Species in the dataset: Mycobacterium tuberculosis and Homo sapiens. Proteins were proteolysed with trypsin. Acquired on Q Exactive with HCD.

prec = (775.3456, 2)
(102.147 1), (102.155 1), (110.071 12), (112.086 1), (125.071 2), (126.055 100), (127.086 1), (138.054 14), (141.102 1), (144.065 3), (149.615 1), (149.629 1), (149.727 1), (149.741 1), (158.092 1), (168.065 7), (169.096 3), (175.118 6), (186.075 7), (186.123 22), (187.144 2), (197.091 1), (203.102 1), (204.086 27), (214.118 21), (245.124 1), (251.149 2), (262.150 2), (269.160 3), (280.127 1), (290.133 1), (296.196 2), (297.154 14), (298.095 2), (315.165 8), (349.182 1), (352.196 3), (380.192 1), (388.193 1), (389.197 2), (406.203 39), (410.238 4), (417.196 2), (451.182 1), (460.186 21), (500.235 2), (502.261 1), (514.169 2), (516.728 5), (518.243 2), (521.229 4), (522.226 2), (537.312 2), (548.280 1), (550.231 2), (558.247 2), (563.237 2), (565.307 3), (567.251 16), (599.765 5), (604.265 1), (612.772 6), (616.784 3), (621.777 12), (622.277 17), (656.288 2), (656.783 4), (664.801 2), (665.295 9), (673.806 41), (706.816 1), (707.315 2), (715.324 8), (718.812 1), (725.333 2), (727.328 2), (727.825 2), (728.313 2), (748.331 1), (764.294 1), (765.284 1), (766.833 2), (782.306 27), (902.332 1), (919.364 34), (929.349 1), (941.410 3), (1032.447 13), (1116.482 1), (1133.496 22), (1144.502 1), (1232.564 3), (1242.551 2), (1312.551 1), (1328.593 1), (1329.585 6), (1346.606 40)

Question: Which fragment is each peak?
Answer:
y1+ +R	175.118
y2+ +S	262.150
y3+ +S	349.182
y4+ +G	406.203
y5+ +D	521.229
y6+ +T	622.277
y7+ +C[+57.0215]	782.306
y8+ +H	919.364
y8++	460.186
y9+ +L	1032.447
y9++	516.728
y10+ +T	1133.496
y10++	567.251
y11+ +V	1232.564
y11++	616.784
b2+ +N[+203.0794]V	417.196
b3+ +T	518.243
y1-NH3+	158.092
y2-NH3+	245.124
y4-H2O+	388.193
y6-H2O+	604.265
y7-H2O+	764.294
y7-NH3+	765.284
y8-NH3+	902.332
y8-H2O++	451.182
y10-H2O++	558.247
b3-H2O+	500.235
a1+	290.133
a2+	389.197
p-NH3++	766.833
internal TLH	352.196
internal HC[+57.0215]TD	514.169
imm(H)	110.071
imm(R-NH3)	112.086

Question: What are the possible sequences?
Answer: N[+203.0794]VTLHC[+57.0215]TDGSSR
Match probability: 90%

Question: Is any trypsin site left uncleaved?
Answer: No missed sites.

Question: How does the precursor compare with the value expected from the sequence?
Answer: From the calculated m/z, 775.3492, an error of -4.6 ppm follows.

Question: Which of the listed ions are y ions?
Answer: y1, y2, y3, y4, y5, y6, y7, y8, y9, y10 and y11.